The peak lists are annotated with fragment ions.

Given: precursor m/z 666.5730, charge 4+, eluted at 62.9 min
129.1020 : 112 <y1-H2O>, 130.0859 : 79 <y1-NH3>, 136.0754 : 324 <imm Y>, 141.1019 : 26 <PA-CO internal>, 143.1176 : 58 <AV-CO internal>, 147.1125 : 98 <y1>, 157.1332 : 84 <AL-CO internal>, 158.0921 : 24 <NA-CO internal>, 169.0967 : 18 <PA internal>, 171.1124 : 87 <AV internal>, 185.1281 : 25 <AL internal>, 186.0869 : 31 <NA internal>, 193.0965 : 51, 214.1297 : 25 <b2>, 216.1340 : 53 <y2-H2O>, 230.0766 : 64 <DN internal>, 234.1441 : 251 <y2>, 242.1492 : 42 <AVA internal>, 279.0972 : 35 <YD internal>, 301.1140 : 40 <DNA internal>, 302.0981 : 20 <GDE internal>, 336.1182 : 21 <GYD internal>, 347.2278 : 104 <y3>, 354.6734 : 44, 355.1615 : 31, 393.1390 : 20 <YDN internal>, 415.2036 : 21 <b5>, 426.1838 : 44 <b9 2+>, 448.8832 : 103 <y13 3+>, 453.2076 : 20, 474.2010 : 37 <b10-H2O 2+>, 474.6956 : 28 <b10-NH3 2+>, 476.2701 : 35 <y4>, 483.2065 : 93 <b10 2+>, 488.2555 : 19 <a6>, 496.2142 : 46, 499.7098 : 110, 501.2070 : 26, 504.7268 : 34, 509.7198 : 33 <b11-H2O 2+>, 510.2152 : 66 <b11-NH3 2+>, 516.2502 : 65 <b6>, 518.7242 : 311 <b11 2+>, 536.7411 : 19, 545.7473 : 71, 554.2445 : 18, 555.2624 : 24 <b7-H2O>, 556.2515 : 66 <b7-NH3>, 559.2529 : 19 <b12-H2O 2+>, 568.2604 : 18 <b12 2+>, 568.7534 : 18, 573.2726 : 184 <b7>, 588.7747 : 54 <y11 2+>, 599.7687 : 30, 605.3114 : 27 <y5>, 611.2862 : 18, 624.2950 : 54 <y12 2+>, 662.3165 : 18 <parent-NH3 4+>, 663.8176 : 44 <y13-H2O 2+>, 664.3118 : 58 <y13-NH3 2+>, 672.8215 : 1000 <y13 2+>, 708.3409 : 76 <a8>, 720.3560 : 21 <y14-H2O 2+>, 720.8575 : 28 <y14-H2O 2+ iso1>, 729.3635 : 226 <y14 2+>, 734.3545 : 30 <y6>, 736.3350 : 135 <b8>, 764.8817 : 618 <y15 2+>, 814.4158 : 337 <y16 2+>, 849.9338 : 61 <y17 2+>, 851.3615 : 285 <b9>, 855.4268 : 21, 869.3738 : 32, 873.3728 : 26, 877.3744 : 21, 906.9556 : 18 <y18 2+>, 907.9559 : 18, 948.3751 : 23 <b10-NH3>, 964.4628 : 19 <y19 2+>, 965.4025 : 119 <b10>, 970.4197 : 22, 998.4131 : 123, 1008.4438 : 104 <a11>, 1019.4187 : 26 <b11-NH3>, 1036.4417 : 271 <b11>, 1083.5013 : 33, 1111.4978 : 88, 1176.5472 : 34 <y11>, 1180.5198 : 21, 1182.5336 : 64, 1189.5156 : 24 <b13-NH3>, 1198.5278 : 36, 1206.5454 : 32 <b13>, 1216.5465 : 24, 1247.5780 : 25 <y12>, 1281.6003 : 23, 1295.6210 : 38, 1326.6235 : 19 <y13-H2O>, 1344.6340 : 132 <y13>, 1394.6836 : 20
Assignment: GRGGSTGYDNAVALPAGGRGDEEELSK - 0.99
PTMs: none | Molecular formula: C109H175N35O43 | Calculated monoisotopic mass: 2662.2583 Da | Share of listed intensity explained: 85% | Backbone bonds with an ion: 19 of 26 | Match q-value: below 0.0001 | Observed mass: 2662.263 Da | Residues whose order the peaks leave open: G1-R2, G3-S5, G17-D21

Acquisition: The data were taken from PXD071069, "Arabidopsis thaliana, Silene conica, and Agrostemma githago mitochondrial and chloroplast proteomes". Sample details: organism: Arabidopsis thaliana; strain: Col-0; material: purified chloroplasts from rosette leaves; time: about 9 weeks after sowing; medium: potting mix, short day (10 h light); extract: PreOmics iST lysis, S-trap tryptic digest. Digested with trypsin. Instrument: Q Exactive HF, HCD.